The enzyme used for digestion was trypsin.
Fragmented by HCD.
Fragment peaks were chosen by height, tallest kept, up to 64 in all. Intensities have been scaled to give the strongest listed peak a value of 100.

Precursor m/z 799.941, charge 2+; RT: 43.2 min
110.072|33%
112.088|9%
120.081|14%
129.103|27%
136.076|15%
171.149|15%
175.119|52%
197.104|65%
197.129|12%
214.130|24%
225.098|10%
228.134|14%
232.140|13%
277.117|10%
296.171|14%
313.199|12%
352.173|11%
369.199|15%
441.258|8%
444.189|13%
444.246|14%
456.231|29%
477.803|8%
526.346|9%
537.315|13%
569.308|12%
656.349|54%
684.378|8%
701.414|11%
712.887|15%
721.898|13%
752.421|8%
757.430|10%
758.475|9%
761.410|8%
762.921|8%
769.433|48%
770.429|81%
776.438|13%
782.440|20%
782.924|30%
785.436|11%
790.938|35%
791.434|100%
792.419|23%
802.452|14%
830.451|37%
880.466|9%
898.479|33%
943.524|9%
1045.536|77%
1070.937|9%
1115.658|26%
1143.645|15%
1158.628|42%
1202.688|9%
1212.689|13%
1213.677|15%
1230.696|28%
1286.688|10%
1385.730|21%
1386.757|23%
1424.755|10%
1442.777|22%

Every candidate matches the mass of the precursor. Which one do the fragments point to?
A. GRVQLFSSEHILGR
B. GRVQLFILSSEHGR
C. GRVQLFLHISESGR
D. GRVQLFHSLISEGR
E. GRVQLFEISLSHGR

GRVQLFEISLSHGR, listed as E. Totals of matched b and y ions: 14 for A, 16 for B, 14 for C, 15 for D and 22 for E.

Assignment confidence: confident
Labelled peaks:
110.072 → Imm-H
112.088 → Imm-R-NH3
120.081 → Imm-F
175.119 → y1
197.104 → b2-NH3
214.130 → b2
225.098 → internal-SH
228.134 → internal-VQ
232.140 → y2
277.117 → internal-FE
296.171 → b3-NH3
313.199 → b3
352.173 → y3-NH3
369.199 → y3
441.258 → b4
456.231 → y4
537.315 → b5-NH3
569.308 → y5
656.349 → y6
684.378 → b12^2+
701.414 → b6
712.887 → b13^2+
762.921 → y13-NH3^2+
769.433 → y7
790.938 → p-H2O^2+
791.434 → p-NH3^2+
830.451 → b7
880.466 → y8-H2O
898.479 → y8
943.524 → b8
1045.536 → y9
1115.658 → a10
1143.645 → b10
1158.628 → y10
1202.688 → a11
1212.689 → b11-H2O
1213.677 → b11-NH3
1230.696 → b11
1286.688 → y11
1424.755 → b13